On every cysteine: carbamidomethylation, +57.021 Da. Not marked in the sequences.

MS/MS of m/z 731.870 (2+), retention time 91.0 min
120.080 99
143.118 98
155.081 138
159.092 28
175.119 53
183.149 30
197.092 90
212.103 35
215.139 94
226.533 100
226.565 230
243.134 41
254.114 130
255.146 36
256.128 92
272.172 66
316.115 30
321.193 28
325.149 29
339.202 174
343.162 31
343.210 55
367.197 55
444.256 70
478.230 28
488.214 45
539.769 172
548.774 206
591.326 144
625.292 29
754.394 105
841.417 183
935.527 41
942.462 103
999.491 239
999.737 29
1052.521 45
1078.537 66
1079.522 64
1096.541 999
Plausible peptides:
- VN(-17.03)GIPGTSYFTAPR: 75%
Measured neutral mass: 1461.725 Da
Fragment matches:
120.080 99 immonium F
143.118 98 unassigned
155.081 138 int PG
159.092 28 unassigned
175.119 53 y1
183.149 30 unassigned
197.092 90 b2
212.103 35 unassigned
215.139 94 unassigned
226.533 100 unassigned
226.565 230 unassigned
243.134 41 unassigned
254.114 130 b3
255.146 36 y2-NH3
256.128 92 int PGT
272.172 66 y2
316.115 30 unassigned
321.193 28 unassigned
325.149 29 unassigned
339.202 174 a4
343.162 31 int PGTS
343.210 55 y3
367.197 55 b4
444.256 70 y4
478.230 28 unassigned
488.214 45 unassigned
539.769 172 y10-H2O^2+
548.774 206 y10^2+
591.326 144 y5
625.292 29 unassigned
754.394 105 y6
841.417 183 y7
935.527 41 unassigned
942.462 103 y8
999.491 239 y9
999.737 29 unassigned
1052.521 45 unassigned
1078.537 66 y10-H2O
1079.522 64 y10-NH3
1096.541 999 y10

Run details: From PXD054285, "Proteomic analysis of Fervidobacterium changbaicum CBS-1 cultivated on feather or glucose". The specimen is from Fervidobacterium changbaicum. The sample: strain: CBS-1; genome: CP026721. The proteins were cleaved with trypsin. Acquisition was done on Orbitrap Exploris 480.